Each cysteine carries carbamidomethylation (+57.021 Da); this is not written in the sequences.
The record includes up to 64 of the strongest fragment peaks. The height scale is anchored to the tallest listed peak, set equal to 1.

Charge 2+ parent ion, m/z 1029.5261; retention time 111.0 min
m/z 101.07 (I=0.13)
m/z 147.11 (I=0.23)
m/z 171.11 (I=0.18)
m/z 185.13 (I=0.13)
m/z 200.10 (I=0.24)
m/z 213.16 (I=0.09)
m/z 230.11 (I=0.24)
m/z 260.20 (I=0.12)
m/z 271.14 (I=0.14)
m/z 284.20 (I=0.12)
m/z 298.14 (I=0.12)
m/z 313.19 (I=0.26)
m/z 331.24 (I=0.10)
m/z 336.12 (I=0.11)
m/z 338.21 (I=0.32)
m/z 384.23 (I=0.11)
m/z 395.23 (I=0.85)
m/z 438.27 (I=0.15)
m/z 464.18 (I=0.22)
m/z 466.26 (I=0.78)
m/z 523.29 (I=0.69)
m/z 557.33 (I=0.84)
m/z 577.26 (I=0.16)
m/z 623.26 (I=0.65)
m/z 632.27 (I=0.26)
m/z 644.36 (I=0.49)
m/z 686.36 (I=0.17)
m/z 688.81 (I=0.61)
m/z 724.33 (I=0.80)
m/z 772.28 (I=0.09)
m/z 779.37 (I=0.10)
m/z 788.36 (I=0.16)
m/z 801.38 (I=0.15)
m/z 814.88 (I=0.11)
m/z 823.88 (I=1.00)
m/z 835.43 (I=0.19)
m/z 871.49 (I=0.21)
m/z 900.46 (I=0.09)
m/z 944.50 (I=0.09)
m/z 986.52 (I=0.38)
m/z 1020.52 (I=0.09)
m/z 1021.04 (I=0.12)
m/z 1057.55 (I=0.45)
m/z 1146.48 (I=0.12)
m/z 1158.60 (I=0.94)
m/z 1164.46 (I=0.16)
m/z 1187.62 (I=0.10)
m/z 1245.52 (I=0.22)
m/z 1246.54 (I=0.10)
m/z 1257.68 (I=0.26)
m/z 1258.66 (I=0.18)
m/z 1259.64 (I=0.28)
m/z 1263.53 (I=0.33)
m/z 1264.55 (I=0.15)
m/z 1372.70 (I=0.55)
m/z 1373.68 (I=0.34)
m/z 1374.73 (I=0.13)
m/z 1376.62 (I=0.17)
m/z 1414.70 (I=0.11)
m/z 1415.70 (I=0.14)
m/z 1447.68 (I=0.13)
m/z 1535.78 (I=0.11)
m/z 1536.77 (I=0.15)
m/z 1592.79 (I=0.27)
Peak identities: y1+ = 147.11, y2+ = 260.20, y3+ = 331.24, y5+ = 557.33, y6+ = 644.36, y8+ = 871.49, y9+ = 986.52, y10+ = 1057.55, y11+ = 1158.60, y12+ = 1257.68, y13+ = 1372.70, y14+ = 1535.78, y15+ = 1592.79, b3+ = 338.21, b4+ = 395.23, b5+ = 466.26, b6+ = 523.29, b7+ = 686.36, b8+ = 801.38, b9+ = 900.46, b14+ = 1414.70, a5+ = 438.27, precursor-H2O++ = 1020.52, int LG = 171.11, int AI = 185.13, int ILG = 284.20, int PEA = 298.14, int GYD = 336.12, immonium Q = 101.07, b14+ iso1 = 1415.70
Possible peptides:
#1 [Gln->pyro-Glu]-QILGAGYDVTADNLSPEAIK - 0.99
Modified residues: cyclisation to pyroglutamate on the N-terminus; Molecular formula: C91H144N22O32; Matched intensity: 53%; Bond coverage: 15 of 19; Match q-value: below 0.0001; From protein: MACPF domain-containing protein (DWX27_14115, A0AAQ0LNF1); Location: 55-74; Measured neutral mass: 2057.038 Da

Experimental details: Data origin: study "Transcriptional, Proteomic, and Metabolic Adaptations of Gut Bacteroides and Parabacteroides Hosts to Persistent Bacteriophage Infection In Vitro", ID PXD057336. Protease: trypsin. Precursors were fragmented using HCD; instrument: Orbitrap Exploris 480.